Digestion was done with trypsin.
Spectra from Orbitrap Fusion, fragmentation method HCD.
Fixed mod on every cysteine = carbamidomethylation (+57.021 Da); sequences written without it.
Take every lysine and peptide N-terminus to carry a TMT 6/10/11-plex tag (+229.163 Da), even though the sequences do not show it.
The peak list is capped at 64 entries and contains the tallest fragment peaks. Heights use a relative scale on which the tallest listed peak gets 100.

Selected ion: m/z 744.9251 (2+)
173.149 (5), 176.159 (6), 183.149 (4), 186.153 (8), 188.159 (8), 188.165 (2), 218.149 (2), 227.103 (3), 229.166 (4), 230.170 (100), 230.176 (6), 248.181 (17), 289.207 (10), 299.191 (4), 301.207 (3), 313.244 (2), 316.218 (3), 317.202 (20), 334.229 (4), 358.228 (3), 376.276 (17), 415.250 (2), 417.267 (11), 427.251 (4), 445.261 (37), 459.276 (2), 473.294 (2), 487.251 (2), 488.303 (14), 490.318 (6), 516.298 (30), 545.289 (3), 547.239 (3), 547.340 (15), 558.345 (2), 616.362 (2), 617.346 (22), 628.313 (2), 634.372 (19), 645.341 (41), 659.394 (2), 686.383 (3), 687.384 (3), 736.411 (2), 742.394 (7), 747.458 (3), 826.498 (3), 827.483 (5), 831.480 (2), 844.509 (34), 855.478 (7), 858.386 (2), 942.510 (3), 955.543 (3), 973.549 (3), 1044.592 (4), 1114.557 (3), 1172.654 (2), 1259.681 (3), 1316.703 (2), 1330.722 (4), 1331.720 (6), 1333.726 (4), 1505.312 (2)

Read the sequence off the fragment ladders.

The precursor at m/z 744.9251 with charge 2+ has a neutral mass of 1487.836 Da.

From the C-terminus, the y series, with water plus one proton (19.018) as its origin:
y1 376.276: +357.258 = K(+229.16)
y2 490.318: +114.042 = N
y3 547.340: +57.022 = G
y4 634.372: +87.032 = S
y5 747.458: +113.086 = L/I
y6 844.509: +97.051 = P
y7 973.549: +129.040 = E
y8 1044.592: +71.043 = A
y9 1172.654: +128.062 = Q
MH+ - last y ion: 316.19 = S with the terminal +229.16

From the N-terminus, the b series, with one proton (1.007) as its origin:
b1 317.202: +316.195 = S with the terminal +229.16
b2 445.261: +128.059 = Q
b3 516.298: +71.037 = A
b4 645.341: +129.043 = E
b5 742.394: +97.053 = P
b6 855.478: +113.084 = L/I
b7 942.510: +87.032 = S
MH+ less water exceeds the last b ion by 528.32, corresponding to unidentified residues

matched_peptide = SQAEPLSGNK; calculated_mass = 1487.835 Da. Caveat: nothing in these steps tells L from I.

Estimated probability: 0.99
Peak identities: 376.276 (y1 +K), 490.318 (y2 +N), 547.340 (y3 +G), 634.372 (y4 +S), 747.458 (y5 +L), 844.509 (y6 +P), 973.549 (y7 +E), 1044.592 (y8 +A), 1172.654 (y9 +Q), 317.202 (b1 +S), 445.261 (b2 +Q), 516.298 (b3 +A), 645.341 (b4 +E), 742.394 (b5 +P), 855.478 (b6 +L), 942.510 (b7 +S), 473.294 (y2-17), 616.362 (y4-18), 617.346 (y4-17), 826.498 (y6-18), 827.483 (y6-17), 955.543 (y7-18), 427.251 (b2-18), 628.313 (b4-17), 289.207 (a1), 417.267 (a2), 488.303 (a3), 736.411 (precursor-17^2), 227.103 (internal-EP), 230.170 (intact tag)